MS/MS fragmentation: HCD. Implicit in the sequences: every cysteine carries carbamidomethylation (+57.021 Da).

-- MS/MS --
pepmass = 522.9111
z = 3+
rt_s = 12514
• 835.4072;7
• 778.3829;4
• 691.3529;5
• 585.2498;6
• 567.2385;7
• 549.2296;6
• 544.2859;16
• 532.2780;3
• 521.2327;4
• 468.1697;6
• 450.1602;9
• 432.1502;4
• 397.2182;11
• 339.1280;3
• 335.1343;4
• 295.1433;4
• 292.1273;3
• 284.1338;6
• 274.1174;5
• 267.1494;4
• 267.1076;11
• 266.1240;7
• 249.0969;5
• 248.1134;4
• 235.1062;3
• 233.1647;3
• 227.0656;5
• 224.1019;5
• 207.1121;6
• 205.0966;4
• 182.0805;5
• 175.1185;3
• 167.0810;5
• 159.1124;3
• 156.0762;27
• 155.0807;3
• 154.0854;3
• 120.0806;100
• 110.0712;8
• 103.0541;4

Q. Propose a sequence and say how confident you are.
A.
* EDGPSVFGSFFLQH [very strong]

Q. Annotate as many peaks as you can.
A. 120.0806 is Imm-F | 156.0762 is y1 | 544.2859 is y4 | 397.2182 is y3 | 267.1076 is y2-NH3 | 110.0712 is Imm-H | 835.4072 is y7 | 567.2385 is b6-H2O | 266.1240 is y2-H2O | 207.1121 is int(SF-CO) | 284.1338 is y2 | 468.1697 is b5-H2O | 585.2498 is b6 | 274.1174 is int(FGS-H2O) | 691.3529 is y5 | 227.0656 is b2-H2O | 267.1494 is int(FF-CO) | 205.0966 is int(FG) | 778.3829 is y6 | 295.1433 is int(FF) | 292.1273 is int(FGS) | 235.1062 is int(SF) | 155.0807 is int(GP)

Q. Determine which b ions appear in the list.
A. b6.

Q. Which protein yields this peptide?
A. Leucine-rich PPR motif-containing protein, mitochondrial (LRPPRC, P42704), residues 366 to 379.

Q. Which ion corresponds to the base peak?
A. m/z 120.0806, ion Imm-F, the immonium ion of phenylalanine.